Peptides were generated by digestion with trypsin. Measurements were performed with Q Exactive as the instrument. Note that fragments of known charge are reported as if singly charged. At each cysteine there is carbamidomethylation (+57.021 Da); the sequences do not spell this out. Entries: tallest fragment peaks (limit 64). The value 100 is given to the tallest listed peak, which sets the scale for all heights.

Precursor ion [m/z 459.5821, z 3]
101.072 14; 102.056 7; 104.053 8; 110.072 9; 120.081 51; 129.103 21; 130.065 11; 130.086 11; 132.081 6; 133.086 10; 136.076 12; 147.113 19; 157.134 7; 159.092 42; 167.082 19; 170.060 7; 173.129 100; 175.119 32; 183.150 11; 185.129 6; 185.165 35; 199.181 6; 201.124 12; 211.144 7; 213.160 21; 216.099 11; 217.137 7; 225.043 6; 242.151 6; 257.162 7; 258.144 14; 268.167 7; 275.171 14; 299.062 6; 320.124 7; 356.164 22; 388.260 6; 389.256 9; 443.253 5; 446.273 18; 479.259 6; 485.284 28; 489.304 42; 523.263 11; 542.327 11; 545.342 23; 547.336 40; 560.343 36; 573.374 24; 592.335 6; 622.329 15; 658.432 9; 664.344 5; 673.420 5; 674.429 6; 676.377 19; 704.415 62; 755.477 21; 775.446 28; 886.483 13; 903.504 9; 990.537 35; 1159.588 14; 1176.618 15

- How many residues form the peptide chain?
  Residue count: 11.

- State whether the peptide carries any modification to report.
  No reportable modification.

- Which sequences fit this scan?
  SIWSQVEPFKR
Chance of being right: 99%

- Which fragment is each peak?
  173.13,a2
120.08,imm. F
159.09,imm. W
547.34,y4
990.54,y8
175.12,y1
775.45,y6
676.38,y5
1176.62,y9
101.07,imm. Q
1159.59,y9-NH3
886.48,y7-NH3
201.12,b2
903.50,y7
102.06,imm. E
443.25,y7-H2O^2+

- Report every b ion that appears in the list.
  b2.